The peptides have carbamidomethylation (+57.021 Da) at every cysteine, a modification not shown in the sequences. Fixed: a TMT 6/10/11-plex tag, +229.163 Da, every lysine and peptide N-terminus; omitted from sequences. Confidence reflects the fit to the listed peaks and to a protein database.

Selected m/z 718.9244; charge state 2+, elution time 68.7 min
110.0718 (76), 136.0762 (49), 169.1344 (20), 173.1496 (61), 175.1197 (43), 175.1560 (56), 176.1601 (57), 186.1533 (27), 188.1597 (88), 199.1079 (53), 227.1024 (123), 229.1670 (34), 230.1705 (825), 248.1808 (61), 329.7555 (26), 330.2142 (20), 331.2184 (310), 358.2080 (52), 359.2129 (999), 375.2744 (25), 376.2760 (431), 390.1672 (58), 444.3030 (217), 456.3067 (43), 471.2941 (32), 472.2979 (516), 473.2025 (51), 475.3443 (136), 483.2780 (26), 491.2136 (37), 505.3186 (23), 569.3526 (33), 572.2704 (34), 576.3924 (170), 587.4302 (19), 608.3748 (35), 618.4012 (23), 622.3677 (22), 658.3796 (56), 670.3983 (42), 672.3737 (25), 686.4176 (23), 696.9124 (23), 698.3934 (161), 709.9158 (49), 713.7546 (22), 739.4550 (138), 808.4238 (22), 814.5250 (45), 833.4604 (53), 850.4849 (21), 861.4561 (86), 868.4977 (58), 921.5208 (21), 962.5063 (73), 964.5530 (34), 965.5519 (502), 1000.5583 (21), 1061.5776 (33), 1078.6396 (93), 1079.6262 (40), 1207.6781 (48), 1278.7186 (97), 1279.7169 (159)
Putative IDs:
1. ELPEYTVK (99%)
Modified residues: only the fixed ones
Chemical formula: C61[13C]8H111N11[15N]2O19
Monoisotopic mass: 1435.8328 Da
Mass error: +1.0 ppm
Matched intensity: 77%
Bond coverage: 7 of 7
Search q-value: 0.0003
From protein: Vitamin D-binding protein (GC, A0ABI7XRM3)
Organism: Felis catus
Precursor neutral mass: 1435.834 Da
Fragment assignments:
110.0718 76 unassigned
136.0762 49 immonium Y
169.1344 20 unassigned
173.1496 61 unassigned
175.1197 43 unassigned
175.1560 56 unassigned
176.1601 57 unassigned
186.1533 27 unassigned
188.1597 88 unassigned
199.1079 53 int. PE-28
227.1024 123 int. PE
229.1670 34 unassigned
230.1705 825 tag ion
248.1808 61 unassigned
329.7555 26 unassigned
330.2142 20 unassigned
331.2184 310 a1
358.2080 52 unassigned
359.2129 999 b1
375.2744 25 unassigned
376.2760 431 y1
390.1672 58 int. PEY
444.3030 217 a2
456.3067 43 unassigned
471.2941 32 unassigned
472.2979 516 b2
473.2025 51 unassigned
475.3443 136 y2
483.2780 26 y6^2
491.2136 37 int. PEYT
505.3186 23 unassigned
569.3526 33 b3
572.2704 34 unassigned
576.3924 170 y3
587.4302 19 unassigned
608.3748 35 unassigned
618.4012 23 unassigned
622.3677 22 unassigned
658.3796 56 unassigned
670.3983 42 a4
672.3737 25 unassigned
686.4176 23 unassigned
696.9124 23 unassigned
698.3934 161 b4
709.9158 49 precursor-18^2
713.7546 22 unassigned
739.4550 138 y4
808.4238 22 unassigned
814.5250 45 unassigned
833.4604 53 a5
850.4849 21 y5-18
861.4561 86 b5
868.4977 58 y5
921.5208 21 unassigned
962.5063 73 b6
964.5530 34 unassigned
965.5519 502 y6
1000.5583 21 unassigned
1061.5776 33 b7
1078.6396 93 y7
1079.6262 40 unassigned
1207.6781 48 unassigned
1278.7186 97 unassigned
1279.7169 159 unassigned

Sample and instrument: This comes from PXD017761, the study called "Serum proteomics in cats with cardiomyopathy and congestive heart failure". Taxonomy: Felis catus. Sample conditions: material: serum. The protease used was trypsin. The mass spectrometer used for acquisition was Q Exactive.